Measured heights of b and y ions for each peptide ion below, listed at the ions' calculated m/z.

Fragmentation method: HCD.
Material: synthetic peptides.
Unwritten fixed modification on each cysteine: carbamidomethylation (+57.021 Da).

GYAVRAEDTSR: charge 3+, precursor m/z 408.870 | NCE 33
175.119|120 (y1)
221.092|110 (b2)
262.151|20 (y2)
292.129|10 (b3)
363.199|220 (y3)
417.707|60 (y7(2+))
467.241|210 (y8(2+))
478.226|40 (y4)
502.760|999 (y9(2+))
607.268|20 (y5)
678.305|60 (y6)

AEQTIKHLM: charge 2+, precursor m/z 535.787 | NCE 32
150.058|342 (y1)
201.087|999 (b2)
263.142|473 (y2)
329.146|263 (b3)
371.718|53 (y6(2+))
400.201|946 (y3)
404.719|276 (b7(2+))
430.193|210 (b4)
435.747|302 (y7(2+))
461.261|263 (b8(2+))
500.268|329 (y8(2+))
528.296|644 (y4)
543.277|105 (b5)
641.380|368 (y5)
742.428|723 (y6)
808.431|184 (b7)
870.487|342 (y7)
921.515|66 (b8)

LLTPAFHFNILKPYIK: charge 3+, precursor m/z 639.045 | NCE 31
147.113|410 (y1)
227.175|884 (b2)
260.197|131 (y2)
328.223|229 (b3)
423.260|33 (y3)
520.313|622 (y4)
568.347|49 (y9(2+))
634.364|33 (b11(2+))
636.877|229 (y10(2+))
648.408|147 (y5)
710.411|229 (y11(2+))
745.930|229 (y12(2+))
746.937|82 (b13(2+))
761.492|131 (y6)
780.440|33 (b7)
794.456|999 (y13(2+))
844.980|573 (y14(2+))
874.576|49 (y7)
901.522|98 (y15(2+))
988.619|115 (y8)
1041.552|115 (b9)
1135.687|164 (y9)
1272.746|65 (y10)
1490.852|16 (y12)

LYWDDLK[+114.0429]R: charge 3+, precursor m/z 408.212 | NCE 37
175.119|719 (y1)
277.155|50 (b2)
417.257|290 (y2)
530.341|519 (y3)
645.368|460 (y4)
760.395|999 (y5)
946.474|240 (y6)

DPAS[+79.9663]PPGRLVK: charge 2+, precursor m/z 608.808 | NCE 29
147.113|300 (y1)
213.087|140 (b2)
284.124|100 (b3)
383.750|110 (y7(2+))
467.250|250 (y8(2+))
551.294|999 (y10(2+))
669.441|160 (y6)
766.493|819 (y7)
933.492|120 (y8)
971.435|80 (b9)

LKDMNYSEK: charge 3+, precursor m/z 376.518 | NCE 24
147.113|320 (y1)
242.186|60 (b2)
263.629|130 (y4(2+))
276.155|170 (y2)
301.652|40 (b5(2+))
357.213|130 (b3)
363.187|999 (y3)
488.254|120 (b4)
507.732|659 (y8(2+))
526.251|669 (y4)
602.297|150 (b5)
640.294|150 (y5)
765.360|10 (b6)
771.334|40 (y6)
886.361|100 (y7)

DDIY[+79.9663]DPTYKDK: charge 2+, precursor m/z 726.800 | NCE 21
147.113|80 (y1)
231.061|100 (b2)
262.140|130 (y2)
344.145|220 (b3)
390.235|100 (y3)
553.298|60 (y4)
555.231|240 (y8(2+))
587.175|280 (b4)
611.773|999 (y9(2+))
669.287|390 (y10(2+))
702.202|470 (b5)
751.398|839 (y6)
866.425|380 (y7)
900.302|60 (b7)
1063.366|80 (b8)
1109.455|669 (y8)
1191.461|30 (b9)
1222.539|60 (y9)
1306.488|70 (b10)

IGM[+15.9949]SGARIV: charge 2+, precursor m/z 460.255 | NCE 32
118.086|120 (y1)
171.113|180 (b2)
318.148|70 (b3)
345.174|50 (b7(2+))
375.202|90 (y7(2+))
387.271|50 (y3)
403.713|20 (y8(2+))
458.309|70 (y4)
515.330|400 (y5)
602.362|999 (y6)
689.340|50 (b7)
749.397|180 (y7)
806.419|899 (y8)

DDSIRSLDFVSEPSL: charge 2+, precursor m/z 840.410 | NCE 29
132.102|20 (y1)
219.134|130 (y2)
316.187|999 (y3)
445.229|30 (y4)
525.249|20 (b9(2+))
532.261|10 (y5)
587.278|20 (b5)
618.299|20 (b11(2+))
631.330|10 (y6)
787.394|30 (b7)
902.421|120 (b8)
1049.490|100 (b9)
1148.558|160 (b10)
1235.590|60 (b11)
1364.633|350 (b12)

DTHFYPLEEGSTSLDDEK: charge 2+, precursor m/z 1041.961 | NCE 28
147.113|30 (y1)
276.155|150 (y2)
354.141|559 (b3)
391.182|80 (y3)
501.209|819 (b4)
506.209|60 (y4)
619.293|30 (y5)
664.273|819 (b5)
706.325|80 (y6)
710.328|30 (y13(2+))
761.325|20 (b6)
791.860|10 (y14(2+))
865.394|20 (y15(2+))
874.409|20 (b7)
894.405|20 (y8)
933.923|280 (y16(2+))
951.427|170 (y9)
984.447|170 (y17(2+))
1003.452|80 (b8)
1080.469|140 (y10)
1132.495|60 (b9)
1209.512|80 (y11)
1322.596|40 (y12)
1377.596|10 (b12)
1419.649|999 (y13)
1582.712|270 (y14)
1729.780|70 (y15)

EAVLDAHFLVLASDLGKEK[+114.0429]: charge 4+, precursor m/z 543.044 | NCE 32
131.081|30 (y1(2+))
201.087|190 (b2)
261.156|100 (y1)
300.155|60 (b3)
344.703|100 (y5(2+))
390.198|90 (y2)
402.217|10 (y6(2+))
442.219|20 (b8(2+))
445.733|60 (y7(2+))
481.251|40 (y8(2+))
498.761|30 (b9(2+))
518.293|390 (y3)
537.793|20 (y9(2+))
548.295|100 (b10(2+))
575.315|999 (y4)
587.327|10 (y10(2+))
688.399|320 (y5)
803.426|190 (y6)
883.431|30 (b8)
890.458|260 (y7)
961.495|150 (y8)
996.515|60 (b9)
1074.579|20 (y9)
1095.583|100 (b10)
1208.667|20 (b11)

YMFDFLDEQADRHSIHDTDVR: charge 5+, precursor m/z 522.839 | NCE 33
175.119|90 (y1)
274.187|999 (y2)
295.111|120 (b2)
371.678|150 (y6(2+))
389.214|20 (y3)
412.546|10 (y10(3+))
442.180|20 (b3)
471.736|20 (y8(2+))
474.568|20 (y12(3+))
490.262|100 (y4)
517.254|30 (y13(3+))
540.265|10 (y9(2+))
557.206|130 (b4)
560.268|60 (y14(3+))
598.610|190 (y15(3+))
605.289|140 (y5)
618.316|60 (y10(2+))
636.305|50 (y16(3+))
675.829|20 (y11(2+))
685.328|20 (y17(3+))
704.275|40 (b5)
711.348|70 (y12(2+))
723.670|20 (y18(3+))
742.348|150 (y6)
775.377|40 (y13(2+))
817.359|30 (b6)
839.898|20 (y14(2+))
855.432|30 (y7)
897.412|60 (y15(2+))
942.464|20 (y8)
953.954|20 (y16(2+))

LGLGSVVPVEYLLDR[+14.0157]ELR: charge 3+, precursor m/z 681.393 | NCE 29
171.113|100 (b2)
175.119|20 (y1)
284.197|40 (b3)
288.203|50 (y2)
294.185|20 (y4(2+))
341.218|20 (b4)
527.319|10 (b6)
546.314|20 (y8(2+))
587.362|60 (y4)
626.387|10 (b7)
660.370|20 (y10(2+))
708.896|599 (y11(2+))
758.430|430 (y12(2+))
807.964|270 (y13(2+))
851.480|320 (y14(2+))
879.991|999 (y15(2+))
936.533|130 (y16(2+))
965.044|350 (y17(2+))